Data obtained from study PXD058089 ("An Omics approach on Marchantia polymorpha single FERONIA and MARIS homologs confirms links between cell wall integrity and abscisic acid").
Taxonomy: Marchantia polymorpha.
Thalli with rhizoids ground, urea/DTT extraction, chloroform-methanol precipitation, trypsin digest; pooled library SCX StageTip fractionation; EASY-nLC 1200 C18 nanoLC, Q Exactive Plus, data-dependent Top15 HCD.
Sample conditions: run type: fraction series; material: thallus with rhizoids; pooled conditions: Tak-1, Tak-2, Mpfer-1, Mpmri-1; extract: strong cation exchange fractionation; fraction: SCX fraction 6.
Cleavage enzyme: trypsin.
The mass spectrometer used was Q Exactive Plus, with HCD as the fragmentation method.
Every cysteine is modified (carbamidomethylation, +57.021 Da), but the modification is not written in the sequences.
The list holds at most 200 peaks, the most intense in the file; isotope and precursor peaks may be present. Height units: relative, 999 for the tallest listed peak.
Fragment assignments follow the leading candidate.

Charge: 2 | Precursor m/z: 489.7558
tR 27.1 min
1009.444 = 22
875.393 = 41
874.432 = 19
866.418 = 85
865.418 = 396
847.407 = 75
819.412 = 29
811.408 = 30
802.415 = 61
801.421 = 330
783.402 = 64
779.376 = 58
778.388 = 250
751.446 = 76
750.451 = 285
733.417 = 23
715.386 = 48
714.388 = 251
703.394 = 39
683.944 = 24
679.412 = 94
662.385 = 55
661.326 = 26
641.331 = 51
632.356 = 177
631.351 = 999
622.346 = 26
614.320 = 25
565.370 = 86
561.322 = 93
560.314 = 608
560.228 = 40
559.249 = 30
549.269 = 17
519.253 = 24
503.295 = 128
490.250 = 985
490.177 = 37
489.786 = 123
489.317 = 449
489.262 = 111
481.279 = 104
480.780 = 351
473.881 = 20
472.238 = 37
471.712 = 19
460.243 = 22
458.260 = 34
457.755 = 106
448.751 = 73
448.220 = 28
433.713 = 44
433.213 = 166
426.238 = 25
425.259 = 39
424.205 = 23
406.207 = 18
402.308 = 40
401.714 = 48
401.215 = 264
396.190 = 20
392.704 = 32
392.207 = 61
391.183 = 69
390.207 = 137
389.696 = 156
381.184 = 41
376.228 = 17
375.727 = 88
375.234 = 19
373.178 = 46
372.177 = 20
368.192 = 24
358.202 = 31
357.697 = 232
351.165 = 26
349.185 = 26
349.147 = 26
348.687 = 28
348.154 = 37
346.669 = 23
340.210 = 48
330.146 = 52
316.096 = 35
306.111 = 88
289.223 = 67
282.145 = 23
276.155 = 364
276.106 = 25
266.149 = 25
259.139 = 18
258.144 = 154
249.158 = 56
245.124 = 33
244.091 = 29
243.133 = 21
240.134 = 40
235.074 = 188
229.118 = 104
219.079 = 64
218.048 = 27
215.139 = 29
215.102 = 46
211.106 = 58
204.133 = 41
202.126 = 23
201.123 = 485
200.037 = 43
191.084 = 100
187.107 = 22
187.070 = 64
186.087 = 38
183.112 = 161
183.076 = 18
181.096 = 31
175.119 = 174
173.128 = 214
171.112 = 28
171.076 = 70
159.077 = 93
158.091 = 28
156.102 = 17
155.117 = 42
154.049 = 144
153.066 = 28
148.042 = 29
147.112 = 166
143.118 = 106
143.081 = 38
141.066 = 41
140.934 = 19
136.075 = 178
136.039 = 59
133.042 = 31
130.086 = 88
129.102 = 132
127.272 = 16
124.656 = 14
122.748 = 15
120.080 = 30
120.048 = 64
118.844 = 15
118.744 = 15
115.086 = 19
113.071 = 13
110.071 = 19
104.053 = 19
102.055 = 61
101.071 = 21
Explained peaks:
104.053: imm M
158.091: y1-NH3
173.128: a2
175.119: y1
183.112: b2-H2O
201.123: b2
202.126: b2 iso1
259.139: y2-NH3
306.111: int(SM(ox)A)
330.146: b3-H2O
348.154: b3
357.697: y7-CH4SO²⁺
358.202: y7-CH4SO²⁺ iso1
373.178: y3-NH3
381.184: y7-NH3²⁺
389.696: y7²⁺
390.207: y3
401.215: y8-CH4SO²⁺
401.714: y8-CH4SO²⁺ iso1
424.205: y8-H2O²⁺
433.213: y8²⁺
433.713: y8²⁺ iso1
457.755: precursor-CH4SO²⁺
458.260: precursor-CH4SO²⁺ iso1
503.295: y4
560.314: y5
561.322: y5 iso1
614.320: y6-NH3
631.351: y6
632.356: y6 iso1
714.388: y7-CH4SO
715.386: y7-CH4SO iso1
778.388: y7
801.421: y8-CH4SO
847.407: y8-H2O
865.418: y8
866.418: y8 iso1
Suggested sequence: ISM(ox)AGLNTR
Conf.: high
Modified residues: oxidation on M3; Monoisotopic mass: 977.4964 Da; Precursor error: +0.6 ppm; Explained intensity: 45%